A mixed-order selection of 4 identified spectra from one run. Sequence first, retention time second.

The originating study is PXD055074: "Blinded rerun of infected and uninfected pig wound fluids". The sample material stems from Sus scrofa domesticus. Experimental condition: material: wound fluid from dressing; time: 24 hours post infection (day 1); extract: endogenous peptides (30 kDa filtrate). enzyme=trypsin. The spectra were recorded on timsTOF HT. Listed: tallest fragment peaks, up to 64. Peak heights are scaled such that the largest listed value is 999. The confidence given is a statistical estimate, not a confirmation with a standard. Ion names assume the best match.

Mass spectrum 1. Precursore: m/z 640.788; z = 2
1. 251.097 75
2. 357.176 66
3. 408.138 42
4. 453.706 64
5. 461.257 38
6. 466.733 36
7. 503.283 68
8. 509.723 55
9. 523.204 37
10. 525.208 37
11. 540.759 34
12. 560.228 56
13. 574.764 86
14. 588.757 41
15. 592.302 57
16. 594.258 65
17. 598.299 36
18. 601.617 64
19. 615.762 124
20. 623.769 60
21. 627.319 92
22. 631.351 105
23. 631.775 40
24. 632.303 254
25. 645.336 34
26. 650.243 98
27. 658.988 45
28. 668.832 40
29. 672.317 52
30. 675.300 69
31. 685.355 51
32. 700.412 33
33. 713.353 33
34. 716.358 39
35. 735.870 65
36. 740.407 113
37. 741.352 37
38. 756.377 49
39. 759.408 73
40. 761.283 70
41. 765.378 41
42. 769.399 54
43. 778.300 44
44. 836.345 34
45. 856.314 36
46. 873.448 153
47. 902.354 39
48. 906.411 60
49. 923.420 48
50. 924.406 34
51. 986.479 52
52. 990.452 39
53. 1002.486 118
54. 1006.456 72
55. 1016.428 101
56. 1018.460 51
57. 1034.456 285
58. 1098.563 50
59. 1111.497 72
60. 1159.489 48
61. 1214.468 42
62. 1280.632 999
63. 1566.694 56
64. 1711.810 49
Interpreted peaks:
- 503.283: y4
- 631.351: y5 +Q
- 759.408: y6 +Q
- 873.448: y7 +N
- 1002.486: y8 +E
- 408.138: b3 +DYE
- 650.243: b5 +NQ
- 778.300: b6 +Q
- 906.411: b7 +K
- 453.706: b7^2
- 1034.456: b8 +Q
- 357.176: y3-H2O
- 574.764: y9-NH3^2
- 761.283: b6-NH3
- 1016.428: b8-H2O
- 1006.456: a8
- 631.775: prec-H2O^2
Assignment: DYENQQKQLD (99%)
Recorded at 8.4 min

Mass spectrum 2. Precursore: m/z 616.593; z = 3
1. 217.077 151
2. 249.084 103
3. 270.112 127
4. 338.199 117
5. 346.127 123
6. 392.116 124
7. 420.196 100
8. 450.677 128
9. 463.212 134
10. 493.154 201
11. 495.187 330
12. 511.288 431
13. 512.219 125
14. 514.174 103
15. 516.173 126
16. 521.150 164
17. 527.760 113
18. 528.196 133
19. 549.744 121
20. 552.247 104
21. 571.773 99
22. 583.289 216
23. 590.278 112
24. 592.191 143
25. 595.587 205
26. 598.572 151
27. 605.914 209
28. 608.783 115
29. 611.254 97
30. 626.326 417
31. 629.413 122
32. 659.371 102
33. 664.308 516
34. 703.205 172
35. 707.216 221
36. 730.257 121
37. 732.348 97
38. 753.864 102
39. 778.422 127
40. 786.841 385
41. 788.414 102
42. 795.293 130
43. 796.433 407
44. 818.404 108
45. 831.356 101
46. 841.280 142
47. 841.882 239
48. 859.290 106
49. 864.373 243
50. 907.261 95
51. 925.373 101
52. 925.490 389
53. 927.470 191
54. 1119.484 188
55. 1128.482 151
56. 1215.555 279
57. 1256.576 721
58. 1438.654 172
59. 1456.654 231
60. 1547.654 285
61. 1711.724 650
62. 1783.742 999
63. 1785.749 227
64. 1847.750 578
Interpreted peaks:
- 626.326: y6
- 796.433: y8 +GL
- 527.760: y10^2 +EE
- 1256.576: y12 +DS
- 664.308: y13^2 +A
- 1456.654: y14 +E
- 392.116: b3 +M[Oxidation]ED
- 521.150: b4 +E
- 592.191: b5 +A
- 707.216: b6 +D
- 778.422: y8-H2O
- 1438.654: y14-H2O
- 528.196: b5-CH4SO
- 730.257: b7-CH4SO
- 859.290: b8-CH4SO
- 1847.750: prec
- 346.127: int(SEE)
Assignment: M[Oxidation]EDEADSEEGLDLKGGH (99%)
Recorded at 12.9 min

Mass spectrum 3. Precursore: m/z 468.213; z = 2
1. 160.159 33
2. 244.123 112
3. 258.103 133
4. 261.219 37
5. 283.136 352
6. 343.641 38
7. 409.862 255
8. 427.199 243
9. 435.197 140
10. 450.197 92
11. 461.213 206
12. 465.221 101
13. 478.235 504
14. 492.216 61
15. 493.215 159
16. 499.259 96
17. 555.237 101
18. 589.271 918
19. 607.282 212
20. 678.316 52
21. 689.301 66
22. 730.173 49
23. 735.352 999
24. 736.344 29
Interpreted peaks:
- 244.123: y2 +PQ
- 478.235: y4 +PH
- 607.282: y5 +E
- 678.316: y6 +A
- 735.352: y7 +G
- 258.103: b3 +EAG
- 555.237: b6 +AEP
- 461.213: y4-NH3
- 589.271: y5-H2O
- 435.197: int(AEPH)
Assignment: EAGAEPHPQ (99%)
Recorded at 4.8 min

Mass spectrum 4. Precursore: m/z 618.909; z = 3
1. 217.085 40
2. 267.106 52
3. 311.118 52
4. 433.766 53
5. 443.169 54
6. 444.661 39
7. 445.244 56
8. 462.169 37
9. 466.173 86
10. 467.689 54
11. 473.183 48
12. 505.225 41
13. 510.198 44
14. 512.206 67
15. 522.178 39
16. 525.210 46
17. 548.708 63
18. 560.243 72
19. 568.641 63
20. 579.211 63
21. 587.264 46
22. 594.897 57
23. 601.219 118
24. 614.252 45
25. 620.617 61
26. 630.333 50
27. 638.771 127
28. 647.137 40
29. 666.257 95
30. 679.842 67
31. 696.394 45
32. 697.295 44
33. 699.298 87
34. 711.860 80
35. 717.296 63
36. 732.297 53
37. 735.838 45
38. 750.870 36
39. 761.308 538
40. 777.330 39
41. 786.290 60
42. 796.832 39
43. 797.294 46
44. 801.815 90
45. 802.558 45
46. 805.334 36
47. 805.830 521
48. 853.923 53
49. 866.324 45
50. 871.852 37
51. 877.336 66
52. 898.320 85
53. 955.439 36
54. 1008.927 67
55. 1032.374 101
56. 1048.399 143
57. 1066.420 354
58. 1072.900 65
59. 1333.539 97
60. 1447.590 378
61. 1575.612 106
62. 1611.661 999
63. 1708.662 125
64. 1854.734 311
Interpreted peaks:
- 311.118: y2 +YE
- 761.308: y6
- 638.771: y10^2
- 1333.539: y11 +G
- 1447.590: y12 +N
- 805.830: y13^2 +Y
- 522.178: b4
- 579.211: b5 +G
- 466.173: b8^2 +HNT
- 796.832: y13-H2O^2
- 217.085: a2
- 614.252: int(PSHEY)
Assignment: DEYNGHNTYPSHEYE (99%)
Recorded at 10.1 min